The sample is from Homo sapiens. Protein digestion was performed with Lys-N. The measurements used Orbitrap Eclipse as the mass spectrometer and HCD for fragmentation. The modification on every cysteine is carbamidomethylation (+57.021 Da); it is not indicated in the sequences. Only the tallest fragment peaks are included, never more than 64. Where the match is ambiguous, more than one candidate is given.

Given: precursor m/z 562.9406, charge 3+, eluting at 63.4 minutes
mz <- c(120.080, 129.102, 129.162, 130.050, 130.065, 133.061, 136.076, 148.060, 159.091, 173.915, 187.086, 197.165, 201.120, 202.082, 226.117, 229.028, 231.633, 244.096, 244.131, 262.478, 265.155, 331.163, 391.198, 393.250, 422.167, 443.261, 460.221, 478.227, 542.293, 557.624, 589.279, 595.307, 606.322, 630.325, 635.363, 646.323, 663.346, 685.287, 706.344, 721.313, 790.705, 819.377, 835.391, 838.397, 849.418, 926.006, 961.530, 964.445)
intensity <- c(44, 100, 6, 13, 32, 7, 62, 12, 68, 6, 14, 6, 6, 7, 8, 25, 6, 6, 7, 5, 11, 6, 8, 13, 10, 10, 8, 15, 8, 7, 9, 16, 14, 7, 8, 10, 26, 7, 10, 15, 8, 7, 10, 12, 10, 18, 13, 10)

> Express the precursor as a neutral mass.
1685.800 Da; that is (m/z − 1.00728) times 3.

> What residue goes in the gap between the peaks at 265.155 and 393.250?
The difference is 128.095, which corresponds to lysine (K), residue mass 128.095.

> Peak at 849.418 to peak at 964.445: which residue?
The peaks are 115.027 apart, matching aspartate (D) with residue mass 115.027.

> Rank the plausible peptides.
KISNYGWDQSDKFV
Confidence: 0.99

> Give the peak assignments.
120.080 imm F | 136.076 imm Y | 159.091 imm W | 202.082 int(SN) | 244.131 int(DK) | 265.155 y2 | 331.163 int(SDK) | 391.198 int(DKF) | 393.250 y3 | 422.167 int(SNYG) | 443.261 b4 | 478.227 int(ISNY) | 595.307 y5 | 606.322 b5 | 646.323 b6-17 | 663.346 b6 | 706.344 y6-17 | 838.397 y7 | 849.418 b7 | 964.445 b8

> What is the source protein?
Calcyclin-binding protein (CACYBP, Q9HB71), residues 74 to 87.